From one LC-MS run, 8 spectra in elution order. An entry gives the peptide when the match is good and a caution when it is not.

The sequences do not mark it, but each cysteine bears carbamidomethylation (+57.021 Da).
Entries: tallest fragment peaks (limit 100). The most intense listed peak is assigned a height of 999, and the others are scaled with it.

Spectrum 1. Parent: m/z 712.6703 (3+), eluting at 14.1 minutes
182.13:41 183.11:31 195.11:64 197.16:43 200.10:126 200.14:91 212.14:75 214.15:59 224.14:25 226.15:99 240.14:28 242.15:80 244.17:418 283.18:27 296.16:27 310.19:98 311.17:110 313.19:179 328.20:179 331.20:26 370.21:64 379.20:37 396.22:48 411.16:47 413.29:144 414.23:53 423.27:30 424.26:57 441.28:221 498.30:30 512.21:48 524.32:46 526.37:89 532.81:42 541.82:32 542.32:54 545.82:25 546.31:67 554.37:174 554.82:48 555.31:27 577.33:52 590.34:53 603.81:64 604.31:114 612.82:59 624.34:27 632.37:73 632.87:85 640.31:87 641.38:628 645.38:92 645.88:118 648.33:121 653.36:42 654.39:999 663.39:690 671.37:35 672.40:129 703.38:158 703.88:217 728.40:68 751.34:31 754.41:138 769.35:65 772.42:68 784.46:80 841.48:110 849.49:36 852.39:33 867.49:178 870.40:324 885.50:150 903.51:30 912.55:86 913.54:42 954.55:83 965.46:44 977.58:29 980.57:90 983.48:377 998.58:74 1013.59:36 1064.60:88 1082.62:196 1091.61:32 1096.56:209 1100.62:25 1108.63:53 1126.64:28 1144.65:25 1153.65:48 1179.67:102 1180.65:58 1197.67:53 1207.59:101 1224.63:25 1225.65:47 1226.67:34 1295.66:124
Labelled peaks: nothing assigned
Sequences that fit: unknown
Observed mass: 2134.989 Da

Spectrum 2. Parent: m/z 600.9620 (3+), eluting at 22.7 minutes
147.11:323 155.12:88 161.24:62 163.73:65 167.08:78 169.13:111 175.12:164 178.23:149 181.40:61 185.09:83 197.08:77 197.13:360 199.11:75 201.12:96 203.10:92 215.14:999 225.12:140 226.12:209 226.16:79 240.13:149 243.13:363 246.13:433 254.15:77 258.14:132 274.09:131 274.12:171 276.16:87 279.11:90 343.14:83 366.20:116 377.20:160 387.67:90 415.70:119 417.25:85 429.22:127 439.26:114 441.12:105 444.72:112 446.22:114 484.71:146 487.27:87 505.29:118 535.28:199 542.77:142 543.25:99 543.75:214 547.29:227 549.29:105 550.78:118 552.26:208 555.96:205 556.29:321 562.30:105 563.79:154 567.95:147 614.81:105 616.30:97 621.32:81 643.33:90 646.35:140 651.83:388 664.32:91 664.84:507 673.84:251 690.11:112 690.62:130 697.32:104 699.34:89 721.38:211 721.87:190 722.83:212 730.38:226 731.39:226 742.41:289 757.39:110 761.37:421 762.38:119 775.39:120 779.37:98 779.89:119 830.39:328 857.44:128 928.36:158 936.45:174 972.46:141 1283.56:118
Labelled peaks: 147.11 -> y(1); 215.14 -> a(2); 225.12 -> b(2)-18; 243.13 -> b(2); 258.14 -> y(2)-18; 276.16 -> y(2); 366.20 -> y(6)^2+; 377.20 -> y(3); 439.26 -> b(4)-18; 446.22 -> TTKD internal; 505.29 -> y(4); 673.84 -> y(12)-98^2+; 722.83 -> y(12)^2+; 730.38 -> y(13)-98^2+; 731.39 -> y(6); 779.37 -> y(13)^2+
Sequences that fit:
- ELITTKDTS[+79.9663]PEKTEK with an M+1 precursor	55%
- ELITT[+79.9663]KDTSPEKTEK with an M+1 precursor	15%
- ELITTKDT[+79.9663]SPEKTEK with an M+1 precursor	15%
- ELIT[+79.9663]TKDTSPEKTEK with an M+1 precursor	10%
Positional isomers that this scan does not fully resolve.
Taxon: Mus musculus
Observed mass: 1799.864 Da (M+1 peak)

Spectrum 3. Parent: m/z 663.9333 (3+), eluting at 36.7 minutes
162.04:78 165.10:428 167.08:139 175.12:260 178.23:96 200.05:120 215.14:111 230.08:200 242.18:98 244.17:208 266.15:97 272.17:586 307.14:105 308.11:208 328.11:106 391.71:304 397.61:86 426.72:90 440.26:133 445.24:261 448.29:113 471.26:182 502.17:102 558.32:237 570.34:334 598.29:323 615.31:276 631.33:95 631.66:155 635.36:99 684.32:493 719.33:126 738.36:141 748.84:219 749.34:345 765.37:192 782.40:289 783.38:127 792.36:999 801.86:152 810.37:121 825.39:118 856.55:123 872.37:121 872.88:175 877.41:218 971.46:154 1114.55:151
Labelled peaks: 175.12 -> y(1); 272.17 -> y(2); 308.11 -> b(2); 391.71 -> y(6)^2+; 598.29 -> y(10)-98^2+; 684.32 -> y(12)-98^2+; 748.84 -> y(13)-98^2+; 749.34 -> y(13)-98^2+ isotope; 792.36 -> y(14)-98^2+; 872.37 -> y(15)-98^2+; 872.88 -> y(15)-98^2+ isotope
Sequences that fit:
- FCSEGDCAIS[+79.9663]PPRCPR with an M+1 precursor	85%
Calculated monoisotopic mass: 1987.7740 Da
Intensity explained: 41%
Taxon: Mus musculus
Observed mass: 1988.778 Da (M+1 peak)

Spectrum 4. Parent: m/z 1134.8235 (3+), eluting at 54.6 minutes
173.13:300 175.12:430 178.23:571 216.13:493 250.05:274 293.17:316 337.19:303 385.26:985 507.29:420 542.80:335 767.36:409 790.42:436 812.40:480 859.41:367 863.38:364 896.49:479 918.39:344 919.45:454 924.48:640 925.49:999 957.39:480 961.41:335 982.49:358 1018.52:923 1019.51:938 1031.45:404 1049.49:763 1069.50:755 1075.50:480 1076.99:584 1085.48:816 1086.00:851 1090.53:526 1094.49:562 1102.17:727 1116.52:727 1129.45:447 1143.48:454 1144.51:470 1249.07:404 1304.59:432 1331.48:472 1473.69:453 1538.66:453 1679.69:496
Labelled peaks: 175.12 -> y(1); 216.13 -> b(2); 385.26 -> y(3); 507.29 -> b(4); 790.42 -> b(7)-98; 859.41 -> y(8)-98; 919.45 -> b(8)-98; 957.39 -> y(8); 1018.52 -> b(9)-98; 1031.45 -> y(10)-98; 1094.49 -> y(22)-98^2+; 1116.52 -> b(9); 1129.45 -> y(10); 1143.48 -> y(22)^2+; 1331.48 -> y(12); 1538.66 -> y(15)-98
Sequences that fit:
- SKKYS[+79.9663]DVEVPASVTGHSFASDGDSGTCS[+79.9663]PLR with an M+1 precursor	60%
- S[+79.9663]KKYSDVEVPASVTGHSFASDGDSGTCS[+79.9663]PLR with an M+1 precursor	15%
- SKKYS[+79.9663]DVEVPASVTGHSFASDGDSGT[+79.9663]CSPLR with an M+1 precursor	10%
Positional isomers that this scan does not fully resolve.
Taxon: Mus musculus
Observed mass: 3401.449 Da (M+1 peak)

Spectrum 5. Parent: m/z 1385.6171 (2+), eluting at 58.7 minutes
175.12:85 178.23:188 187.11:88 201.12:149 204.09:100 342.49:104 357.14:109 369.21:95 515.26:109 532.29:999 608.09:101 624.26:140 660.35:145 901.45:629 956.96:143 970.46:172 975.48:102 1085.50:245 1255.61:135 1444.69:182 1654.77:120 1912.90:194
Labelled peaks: 175.12 -> y(1); 187.11 -> VS internal; 201.12 -> b(2); 357.14 -> PGSD internal; 369.21 -> b(4)-18; 515.26 -> y(4)-17; 532.29 -> y(4); 660.35 -> y(5); 901.45 -> y(8); 956.96 -> y(19)-98^2+; 970.46 -> y(9)-98; 1085.50 -> y(10)-98; 1255.61 -> y(12)-98; 1654.77 -> y(15); 1912.90 -> y(19)-98
Sequences that fit:
- TVSVEGDAPGSDLSTAVDS[+79.9663]PGSQPPYR with an M+1 precursor	90%
Calculated monoisotopic mass: 2768.2178 Da
Intensity explained: 79%
Taxon: Mus musculus
Observed mass: 2769.220 Da (M+1 peak)

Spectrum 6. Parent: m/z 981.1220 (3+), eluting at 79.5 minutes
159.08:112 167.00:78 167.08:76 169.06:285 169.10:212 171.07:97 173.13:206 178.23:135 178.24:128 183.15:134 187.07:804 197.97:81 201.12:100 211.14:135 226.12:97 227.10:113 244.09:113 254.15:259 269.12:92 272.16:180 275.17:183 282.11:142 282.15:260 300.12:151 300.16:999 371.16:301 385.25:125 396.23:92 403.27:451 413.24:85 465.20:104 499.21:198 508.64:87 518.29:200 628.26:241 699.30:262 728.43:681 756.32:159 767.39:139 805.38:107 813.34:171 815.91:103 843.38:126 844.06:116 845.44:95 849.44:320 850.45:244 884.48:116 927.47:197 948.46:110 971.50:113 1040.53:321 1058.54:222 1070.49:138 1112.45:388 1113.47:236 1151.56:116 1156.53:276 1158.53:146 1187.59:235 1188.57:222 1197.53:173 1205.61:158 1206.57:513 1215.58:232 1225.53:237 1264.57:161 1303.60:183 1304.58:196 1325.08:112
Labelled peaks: 159.08 -> a(2); 169.06 -> b(2)-18; 169.10 -> PA internal; 183.15 -> LP-28 internal; 187.07 -> b(2); 201.12 -> y(2)-17; 211.14 -> LP internal; 244.09 -> DQ internal; 272.16 -> a(3); 275.17 -> y(3); 282.11 -> PSD-18 internal; 282.15 -> b(3)-18; 300.12 -> PSD internal; 300.16 -> b(3); 371.16 -> PASD internal; 385.25 -> a(4); 403.27 -> y(4); 413.24 -> b(4); 499.21 -> PASDQ internal; 518.29 -> y(5); 628.26 -> PASDQE internal; 728.43 -> y(7); 884.48 -> y(9)-98; 1058.54 -> y(11)-98; 1070.49 -> y(21)-18^2+; 1156.53 -> y(11); 1205.61 -> y(12)-98; 1215.58 -> y(25)-98^2+; 1264.57 -> y(25)^2+; 1303.60 -> y(12); 1325.08 -> b(26)-17^2+
Sequences that fit:
- EGLLPASDQEAGGPSDIFSSSS[+79.9663]PLDKGAK with an M+1 precursor	65%
- EGLLPASDQEAGGPSDIFSSS[+79.9663]SPLDKGAK with an M+1 precursor	15%
Positional isomers that this scan does not fully resolve.
Taxon: Mus musculus
Observed mass: 2940.344 Da (M+1 peak)

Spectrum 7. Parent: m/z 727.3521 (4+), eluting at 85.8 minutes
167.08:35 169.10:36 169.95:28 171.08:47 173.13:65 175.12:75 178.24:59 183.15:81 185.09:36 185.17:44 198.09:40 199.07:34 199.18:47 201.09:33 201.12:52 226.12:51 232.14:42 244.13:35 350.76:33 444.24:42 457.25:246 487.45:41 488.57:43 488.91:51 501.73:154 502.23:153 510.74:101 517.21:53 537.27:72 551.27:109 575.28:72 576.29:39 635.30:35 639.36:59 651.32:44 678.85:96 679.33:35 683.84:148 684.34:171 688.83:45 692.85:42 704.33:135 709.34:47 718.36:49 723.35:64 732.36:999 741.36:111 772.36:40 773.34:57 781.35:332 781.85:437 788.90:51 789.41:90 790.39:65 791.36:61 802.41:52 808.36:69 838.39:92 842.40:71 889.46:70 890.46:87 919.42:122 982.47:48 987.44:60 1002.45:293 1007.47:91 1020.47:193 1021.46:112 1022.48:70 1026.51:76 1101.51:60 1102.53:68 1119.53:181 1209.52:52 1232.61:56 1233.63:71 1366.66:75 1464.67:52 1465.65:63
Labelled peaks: 173.13 -> TV-28 internal; 175.12 -> y(1); 201.12 -> TV internal; 226.12 -> PQ internal; 232.14 -> y(2); 457.25 -> y(4); 575.28 -> b(6); 635.30 -> y(11)-98^2+; 639.36 -> y(6)-98; 683.84 -> y(12)-98^2+; 684.34 -> y(12)-98^2+ isotope; 704.33 -> b(7); 732.36 -> y(13)-98^2+; 772.36 -> y(13)-18^2+; 773.34 -> b(8)-18; 781.35 -> y(13)^2+; 781.85 -> y(13)^2+ isotope; 788.90 -> y(14)-98^2+; 789.41 -> y(14)-98^2+ isotope; 791.36 -> b(8); 802.41 -> y(7)-98; 889.46 -> y(8)-98; 919.42 -> b(9); 987.44 -> y(8); 1002.45 -> b(10)-18; 1020.47 -> b(10); 1026.51 -> y(9)-98; 1101.51 -> b(11)-18; 1119.53 -> b(11); 1232.61 -> b(12); 1233.63 -> b(12) isotope; 1366.66 -> b(25)^2+
Sequences that fit:
- PPPPGEESQTVILPPGWHSYLS[+79.9663]PQGR	98%
Calculated monoisotopic mass: 2905.3800 Da
Intensity explained: 61%
Taxon: Mus musculus
Observed mass: 2905.379 Da

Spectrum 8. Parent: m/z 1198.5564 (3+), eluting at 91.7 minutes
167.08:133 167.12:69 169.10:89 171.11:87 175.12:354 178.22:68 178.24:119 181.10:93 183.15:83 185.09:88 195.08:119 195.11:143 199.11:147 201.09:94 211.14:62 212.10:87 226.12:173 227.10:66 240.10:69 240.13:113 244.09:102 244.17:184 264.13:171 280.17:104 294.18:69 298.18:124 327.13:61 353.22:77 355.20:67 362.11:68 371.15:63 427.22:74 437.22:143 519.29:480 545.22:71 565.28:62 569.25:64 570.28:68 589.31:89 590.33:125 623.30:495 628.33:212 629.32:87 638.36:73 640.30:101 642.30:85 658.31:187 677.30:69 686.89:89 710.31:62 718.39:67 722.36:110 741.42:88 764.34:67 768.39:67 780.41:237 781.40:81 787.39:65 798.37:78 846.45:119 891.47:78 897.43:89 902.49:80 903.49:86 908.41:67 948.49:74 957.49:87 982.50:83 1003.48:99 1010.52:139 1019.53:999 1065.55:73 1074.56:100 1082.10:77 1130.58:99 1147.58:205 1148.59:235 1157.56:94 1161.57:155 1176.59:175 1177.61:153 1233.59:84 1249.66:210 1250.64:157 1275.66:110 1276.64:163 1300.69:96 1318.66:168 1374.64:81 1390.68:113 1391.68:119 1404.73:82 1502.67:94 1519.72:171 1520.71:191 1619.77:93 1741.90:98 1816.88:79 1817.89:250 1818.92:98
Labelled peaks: 175.12 -> y(1); 201.09 -> b(2); 280.17 -> PTV-18 internal; 298.18 -> PTV internal; 371.15 -> b(4)-18; 427.22 -> PTVE internal; 437.22 -> y(3); 545.22 -> b(6)-18; 623.30 -> y(4); 658.31 -> b(7)-18; 722.36 -> y(5); 1019.53 -> y(8); 1130.58 -> y(9)-17; 1147.58 -> y(9); 1276.64 -> y(10); 1390.68 -> y(11); 1391.68 -> y(11) isotope; 1502.67 -> y(12)-17; 1519.72 -> y(12); 1520.71 -> y(12) isotope; 1816.88 -> y(15); 1817.89 -> y(15) isotope
Sequences that fit:
- AESTSSISSTNSLSAATT[+79.9663]PTVENEQPSLVWFDR with an M+1 precursor	15%
- AESTSS[+79.9663]ISSTNSLSAATTPTVENEQPSLVWFDR with an M+1 precursor	10%
- AESTS[+79.9663]SISSTNSLSAATTPTVENEQPSLVWFDR with an M+1 precursor	10%
- AESTSSISSTNSLSAATT[+79.9663]PTVEN[+0.9840]EQPSLVWFDR	10%
Observed mass: 3592.647 Da (M+1 peak)

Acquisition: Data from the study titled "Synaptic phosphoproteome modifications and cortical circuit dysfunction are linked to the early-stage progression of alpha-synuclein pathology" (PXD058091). Species sampled: Mus musculus. Conditions of this sample: strain: C57; material: sensorimotor cortex homogenate; treatment: alpha-synuclein preformed fibrils; time: 3 months post-injection; extract: phosphopeptide enrichment (PolyMAC). Digest: trypsin. Measured on Orbitrap Fusion Lumos (HCD).